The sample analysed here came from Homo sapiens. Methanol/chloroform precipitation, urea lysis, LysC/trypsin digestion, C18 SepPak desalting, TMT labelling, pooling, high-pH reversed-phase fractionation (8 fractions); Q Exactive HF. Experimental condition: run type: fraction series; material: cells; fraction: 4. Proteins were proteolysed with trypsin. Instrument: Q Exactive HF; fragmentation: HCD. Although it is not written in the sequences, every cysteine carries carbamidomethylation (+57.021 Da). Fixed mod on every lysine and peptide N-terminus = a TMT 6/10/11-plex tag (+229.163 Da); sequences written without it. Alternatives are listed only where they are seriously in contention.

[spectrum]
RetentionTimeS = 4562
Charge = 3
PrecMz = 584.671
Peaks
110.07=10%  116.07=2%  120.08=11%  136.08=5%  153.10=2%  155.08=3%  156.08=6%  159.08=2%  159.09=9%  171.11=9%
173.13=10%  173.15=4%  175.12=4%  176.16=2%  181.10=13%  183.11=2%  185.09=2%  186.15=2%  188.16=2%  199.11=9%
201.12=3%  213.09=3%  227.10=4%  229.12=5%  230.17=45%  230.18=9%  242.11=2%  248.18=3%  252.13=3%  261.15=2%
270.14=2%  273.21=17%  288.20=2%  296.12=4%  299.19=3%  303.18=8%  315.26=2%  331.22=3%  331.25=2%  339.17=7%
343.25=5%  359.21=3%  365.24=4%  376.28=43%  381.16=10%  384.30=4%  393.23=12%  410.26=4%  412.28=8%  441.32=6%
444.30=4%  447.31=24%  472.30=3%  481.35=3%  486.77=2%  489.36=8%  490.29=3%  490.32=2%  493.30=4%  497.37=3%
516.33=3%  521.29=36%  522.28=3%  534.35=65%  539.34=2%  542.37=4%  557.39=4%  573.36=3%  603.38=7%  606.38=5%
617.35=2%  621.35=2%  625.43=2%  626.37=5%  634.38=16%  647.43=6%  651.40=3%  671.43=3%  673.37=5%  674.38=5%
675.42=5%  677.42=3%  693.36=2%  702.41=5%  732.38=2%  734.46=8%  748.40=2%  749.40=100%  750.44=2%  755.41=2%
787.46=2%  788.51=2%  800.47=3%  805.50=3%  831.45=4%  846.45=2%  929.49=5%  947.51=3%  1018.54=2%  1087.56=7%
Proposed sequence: YQLDPTASISAK
Est. probability: 99%
Other possibilities: none
Molecular formula: C73[13C]8H132N16[15N]2O24
Monoisotopic mass: 1750.9871 Da
Bond coverage: 11 of 11
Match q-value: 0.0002
Source protein: Non-selective voltage-gated ion channel VDAC2 (VDAC2, P45880)
Protein positions: 236-247
Fragment matches: 749.40 [b4] | 534.35 [y3] | 230.17 [whole tag] | 376.28 [y1] | 521.29 [b2] | 447.31 [y2] | 634.38 [b3] | 181.10 [internal PT-H2O] | 393.23 [b1] | 173.13 [internal SI-CO] | 199.11 [internal PT] | 171.11 [internal PT-CO] | 734.46 [y5] | 1087.56 [b8-H2O] | 647.43 [y4] | 136.08 [immonium Y] | 929.49 [b6-H2O] | 606.38 [a3] | 229.12 [internal LD] | 493.30 [a2] | 365.24 [a1] | 947.51 [b6] | 805.50 [y6] | 201.12 [internal SI] | 252.13 [internal PTA-H2O] | 516.33 [y3-H2O] | 213.09 [internal DP] | 159.08 [internal AS] | 185.09 [internal DP-CO] | 270.14 [internal PTA] | 617.35 [b3-NH3] | 732.38 [b4-NH3] | 183.11 [internal SI-H2O] | 846.45 [b5] | 1018.54 [b7]